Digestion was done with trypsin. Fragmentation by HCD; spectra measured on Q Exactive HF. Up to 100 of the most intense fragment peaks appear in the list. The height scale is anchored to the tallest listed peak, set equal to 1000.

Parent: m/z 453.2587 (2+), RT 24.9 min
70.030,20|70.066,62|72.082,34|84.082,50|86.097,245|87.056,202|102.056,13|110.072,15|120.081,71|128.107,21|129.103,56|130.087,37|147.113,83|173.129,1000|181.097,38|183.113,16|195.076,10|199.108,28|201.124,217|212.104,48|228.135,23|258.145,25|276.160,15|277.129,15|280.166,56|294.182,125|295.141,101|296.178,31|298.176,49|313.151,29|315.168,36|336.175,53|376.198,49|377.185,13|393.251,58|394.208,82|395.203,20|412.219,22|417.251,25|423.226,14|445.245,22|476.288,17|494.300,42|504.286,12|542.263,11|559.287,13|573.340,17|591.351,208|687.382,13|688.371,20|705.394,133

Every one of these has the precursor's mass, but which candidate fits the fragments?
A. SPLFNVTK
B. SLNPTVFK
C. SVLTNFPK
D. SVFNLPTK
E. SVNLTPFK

B, i.e. SLNPTVFK.

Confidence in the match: 99%
Marked peaks: 173.129 a2 | 86.097 imm(L/I) | 201.124 b2 | 591.351 y5 | 87.056 imm(N) | 705.394 y6 | 294.182 y2 | 295.141 int. NPT-H2O | 147.113 y1 | 394.208 b4-H2O | 120.081 imm(F) | 70.066 imm(P) | 393.251 y3 | 280.166 int. PTV-H2O | 129.103 y1-H2O | 84.082 imm(K-NH3) | 298.176 int. PTV | 212.104 int. NP | 494.300 y4 | 181.097 int. PT-H2O | 130.087 y1-NH3 | 315.168 b3 | 72.082 imm(V) | 296.178 y5²⁺ | 313.151 int. NPT | 199.108 int. PT | 228.135 int. LN | 412.219 b4 | 445.245 int. PTVF | 688.371 y6-NH3 | 476.288 y4-H2O | 573.340 y5-H2O | 183.113 b2-H2O | 687.382 y6-H2O